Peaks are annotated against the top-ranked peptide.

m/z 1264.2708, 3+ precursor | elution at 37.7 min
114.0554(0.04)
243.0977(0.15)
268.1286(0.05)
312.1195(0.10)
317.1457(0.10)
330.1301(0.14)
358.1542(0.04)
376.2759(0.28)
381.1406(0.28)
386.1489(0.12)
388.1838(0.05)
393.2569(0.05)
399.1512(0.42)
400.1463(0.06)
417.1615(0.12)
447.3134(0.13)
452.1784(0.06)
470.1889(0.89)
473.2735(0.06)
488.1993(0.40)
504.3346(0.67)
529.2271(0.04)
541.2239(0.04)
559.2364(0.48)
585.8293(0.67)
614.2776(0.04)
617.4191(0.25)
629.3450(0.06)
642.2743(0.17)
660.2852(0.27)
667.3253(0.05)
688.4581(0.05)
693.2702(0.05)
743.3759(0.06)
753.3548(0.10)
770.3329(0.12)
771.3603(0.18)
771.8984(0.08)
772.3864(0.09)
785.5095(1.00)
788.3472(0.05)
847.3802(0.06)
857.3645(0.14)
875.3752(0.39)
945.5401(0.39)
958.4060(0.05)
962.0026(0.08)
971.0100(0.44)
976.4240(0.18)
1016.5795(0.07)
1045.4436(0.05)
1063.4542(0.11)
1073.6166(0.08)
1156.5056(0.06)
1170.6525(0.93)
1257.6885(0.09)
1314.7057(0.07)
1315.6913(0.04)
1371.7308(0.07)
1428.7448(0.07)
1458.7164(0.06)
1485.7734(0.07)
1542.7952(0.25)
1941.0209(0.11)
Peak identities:
376.2759	y1
447.3134	y2
504.3346	y3
617.4191	y4
688.4581	y5
785.5095	y6
393.2569	y6++
945.5401	y7
473.2735	y7++
1016.5795	y8
1170.6525	y10
585.8293	y10++
1257.6885	y11
629.3450	y11++
1314.7057	y12
1371.7308	y13
1428.7448	y14
1485.7734	y15
1542.7952	y16
771.8984	y16++
1941.0209	y20
971.0100	y20++
1458.7164	y31++
114.0554	b1
243.0977	b2
330.1301	b3
417.1615	b4
488.1993	b5
559.2364	b6
660.2852	b7
788.3472	b8
875.3752	b9
962.0026	y20-H2O++
312.1195	b3-H2O
399.1512	b4-H2O
470.1889	b5-H2O
541.2239	b6-H2O
642.2743	b7-H2O
770.3329	b8-H2O
857.3645	b9-H2O
847.3802	a9
317.1457	int(TQS)
386.1489	int(PGAC[Carbamidomethyl])
388.1838	int(ATQS)
Shortlist:
1. [Acetyl]-AESSAATQSPSVSSSSSGAEPSTLGGGGGSPGAC[Carbamidomethyl]PALGAK[TMT6plex] (confidence 99%)
Calculated mass: 3789.7802 Da
Error: +2.7 ppm
Matched intensity: 86%
Bonds covered: 25 of 39
Precursor neutral mass: 3789.791 Da
Order not shown by the fragments: P10-E20, P21-L24, P31-G32

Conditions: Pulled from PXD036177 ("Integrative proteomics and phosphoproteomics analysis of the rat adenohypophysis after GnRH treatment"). Sample origin: Rattus norvegicus. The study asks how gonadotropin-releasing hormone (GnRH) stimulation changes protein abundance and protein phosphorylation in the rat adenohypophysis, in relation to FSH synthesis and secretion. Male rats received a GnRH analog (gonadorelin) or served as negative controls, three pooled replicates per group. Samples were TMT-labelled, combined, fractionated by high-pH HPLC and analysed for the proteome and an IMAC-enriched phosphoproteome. Recorded for this sample: material: adenohypophysis; multiplexed conditions: negative control and GnRH (gonadorelin) treated. Proteins were digested with trypsin. The measurements used Q Exactive HF as the mass spectrometer and HCD for fragmentation.